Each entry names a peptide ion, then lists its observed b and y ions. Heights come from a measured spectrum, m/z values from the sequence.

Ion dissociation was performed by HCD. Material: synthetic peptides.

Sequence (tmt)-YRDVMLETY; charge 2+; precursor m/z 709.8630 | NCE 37
#1 1237.645;2 [b8+]
#2 1136.597;30 [b7+]
#3 1026.492;3 [y8+]
#4 1007.555;20 [b6+]
#5 894.471;40 [b5+]
#6 763.430;12 [b4+]
#7 664.362;19 [b3+]
#8 619.326;21 [b8++]
#9 568.802;100 [b7++]
#10 549.335;6 [b2+]
#11 504.281;42 [b6++]
#12 447.739;47 [b5++]
#13 393.234;5 [b1+]
#14 382.219;16 [b4++]
#15 283.129;36 [y2+]
#16 182.081;48 [y1+]

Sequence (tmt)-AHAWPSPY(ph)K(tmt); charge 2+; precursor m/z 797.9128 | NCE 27
#1 1294.618;5 [y8+]
#2 1157.559;7 [y7+]
#3 1086.522;21 [y6+]
#4 900.443;92 [y5+]
#5 879.467;11 [b6+]
#6 803.390;11 [y4+]
#7 792.435;3 [b5+]
#8 716.358;28 [y3+]
#9 695.383;100 [b4+]
#10 647.813;18 [y8++]
#11 543.765;2 [y6++]
#12 509.303;51 [b3+]
#13 438.266;21 [b2+]
#14 376.276;7 [y1+]
#15 301.207;14 [b1+]

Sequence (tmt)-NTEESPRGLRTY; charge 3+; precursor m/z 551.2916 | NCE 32
#1 790.378;31 [b5+]
#2 703.346;100 [b4+]
#3 654.831;14 [y11++]
#4 609.336;25 [y5+]
#5 574.303;79 [b3+]
#6 539.786;77 [y9++]
#7 522.270;9 [b7++]
#8 475.264;98 [y8++]
#9 445.261;22 [b2+]
#10 431.748;9 [y7++]
#11 344.213;6 [b1+]
#12 283.129;9 [y2+]
#13 182.081;13 [y1+]